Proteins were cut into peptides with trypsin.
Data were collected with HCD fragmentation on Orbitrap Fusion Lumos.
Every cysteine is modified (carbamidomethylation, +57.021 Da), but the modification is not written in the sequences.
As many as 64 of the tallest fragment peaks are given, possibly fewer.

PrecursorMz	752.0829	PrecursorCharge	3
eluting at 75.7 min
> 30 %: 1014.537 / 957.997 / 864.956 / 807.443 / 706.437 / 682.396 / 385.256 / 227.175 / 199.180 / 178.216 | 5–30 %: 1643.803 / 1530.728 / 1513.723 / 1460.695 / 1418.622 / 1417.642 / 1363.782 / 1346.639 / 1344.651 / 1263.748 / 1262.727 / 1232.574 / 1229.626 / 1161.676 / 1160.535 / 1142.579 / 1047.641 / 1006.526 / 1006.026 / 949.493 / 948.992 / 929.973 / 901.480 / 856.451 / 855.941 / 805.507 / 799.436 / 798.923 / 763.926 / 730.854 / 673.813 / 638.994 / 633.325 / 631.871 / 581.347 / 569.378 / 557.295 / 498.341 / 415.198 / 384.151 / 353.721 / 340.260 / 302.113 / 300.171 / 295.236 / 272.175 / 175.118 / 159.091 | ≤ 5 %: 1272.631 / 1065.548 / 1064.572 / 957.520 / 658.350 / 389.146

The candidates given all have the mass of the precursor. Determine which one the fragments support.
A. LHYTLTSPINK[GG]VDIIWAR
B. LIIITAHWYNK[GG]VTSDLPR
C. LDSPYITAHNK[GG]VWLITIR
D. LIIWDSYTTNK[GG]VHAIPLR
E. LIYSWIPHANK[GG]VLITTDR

D, namely LIIWDSYTTNK[GG]VHAIPLR.

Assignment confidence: 99%
What each peak is:
mz,ion
227.175,b2
199.180,a2
385.256,y3
864.956,y14^2+
957.997,y15^2+
706.437,y6
807.443,y13^2+
1014.537,y16^2+
682.396,y11^2+
569.378,y5
805.507,y7
498.341,y4
300.171,internal IW
949.493,y15-H2O^2+ isotope
340.260,b3
763.926,y12^2+
1363.782,y11
631.871,y10^2+
1262.727,y10
272.175,internal IW-CO
856.451,y14-NH3^2+
159.091,imm. W
175.118,y1
1047.641,y8
415.198,internal IWD
948.992,y15-H2O^2+
1006.526,y16-NH3^2+ isotope
581.347,y9^2+
1006.026,y16-NH3^2+
798.923,y13-NH3^2+
302.113,internal WD
353.721,y6^2+
389.146,internal WDS